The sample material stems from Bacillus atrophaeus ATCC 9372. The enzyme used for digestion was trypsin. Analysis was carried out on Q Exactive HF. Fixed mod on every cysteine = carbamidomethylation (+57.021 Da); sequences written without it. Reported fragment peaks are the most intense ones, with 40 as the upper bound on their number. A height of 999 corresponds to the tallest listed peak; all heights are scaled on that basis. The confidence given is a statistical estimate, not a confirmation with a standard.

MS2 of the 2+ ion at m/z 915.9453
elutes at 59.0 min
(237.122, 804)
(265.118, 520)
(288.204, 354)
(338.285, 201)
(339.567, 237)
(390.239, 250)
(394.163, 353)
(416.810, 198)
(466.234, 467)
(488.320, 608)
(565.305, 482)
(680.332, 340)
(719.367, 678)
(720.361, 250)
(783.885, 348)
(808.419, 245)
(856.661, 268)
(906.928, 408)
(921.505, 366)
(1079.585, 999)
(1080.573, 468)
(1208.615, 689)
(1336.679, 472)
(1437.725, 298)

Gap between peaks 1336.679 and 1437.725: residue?
The difference is 101.046, which corresponds to threonine (T), residue mass 101.048.

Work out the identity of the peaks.
* 466.234 = y4
* 565.305 = y5 +V
* 680.332 = y6 +D
* 808.419 = y7 +K
* 921.505 = y8 +L
* 1079.585 = y10 +GT
* 1208.615 = y11 +E
* 1336.679 = y12 +Q
* 1437.725 = y13 +T
* 719.367 = y13^2
* 783.885 = y14^2 +E
* 265.118 = b2 +TY
* 394.163 = b3 +E
* 237.122 = a2
* 906.928 = p-H2O^2

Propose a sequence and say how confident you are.
TYETQEGTLKDVAYGR
Confidence: very strong, 99%

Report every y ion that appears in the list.
y4, y5, y6, y7, y8, y10, y11, y12, y13 and y14.

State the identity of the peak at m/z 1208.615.
Ion: y11. m/z: 1208.615. Corresponds to the last 11 residues (EGTLKDVAYGR), charge 1+.

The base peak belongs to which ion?
m/z 1079.585 is assigned as y10, that is, the last 10 residues (GTLKDVAYGR), charge 1+.

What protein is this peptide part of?
ABC transporter (Binding lipoprotein) (BATR1942_20555, A0ABM5M4D4), residues 167 to 182.